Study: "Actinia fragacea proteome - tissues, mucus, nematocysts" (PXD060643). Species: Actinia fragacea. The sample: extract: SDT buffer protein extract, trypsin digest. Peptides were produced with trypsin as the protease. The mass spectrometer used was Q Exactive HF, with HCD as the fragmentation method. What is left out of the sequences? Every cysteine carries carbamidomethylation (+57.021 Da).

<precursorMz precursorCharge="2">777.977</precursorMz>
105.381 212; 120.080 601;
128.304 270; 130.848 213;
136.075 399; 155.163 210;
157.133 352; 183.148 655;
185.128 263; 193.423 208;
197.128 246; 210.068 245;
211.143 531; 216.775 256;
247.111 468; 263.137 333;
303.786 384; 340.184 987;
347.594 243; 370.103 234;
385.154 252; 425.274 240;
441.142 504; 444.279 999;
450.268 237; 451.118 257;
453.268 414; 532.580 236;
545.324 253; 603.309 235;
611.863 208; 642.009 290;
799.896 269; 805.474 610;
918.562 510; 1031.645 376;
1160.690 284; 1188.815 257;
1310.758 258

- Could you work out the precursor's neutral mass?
  1553.939 Da, the result of (m/z minus 1.00728) times 2.

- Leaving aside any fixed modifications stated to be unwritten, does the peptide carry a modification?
  No reportable modification.

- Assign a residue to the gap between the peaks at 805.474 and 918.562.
  The spacing comes out at 113.088. That corresponds to leucine or isoleucine (L/I), residue mass 113.084.

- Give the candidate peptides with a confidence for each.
  * AIPLEIIFLTPLSK, 0.99

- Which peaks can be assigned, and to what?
  120.080 [imm. F], 157.133 [a2], 185.128 [b2], 340.184 [internal PLE], 425.274 [internal LTPL], 444.279 [y4], 453.268 [internal IPLE], 545.324 [y5], 805.474 [y7], 918.562 [y8], 1031.645 [y9], 1160.690 [y10]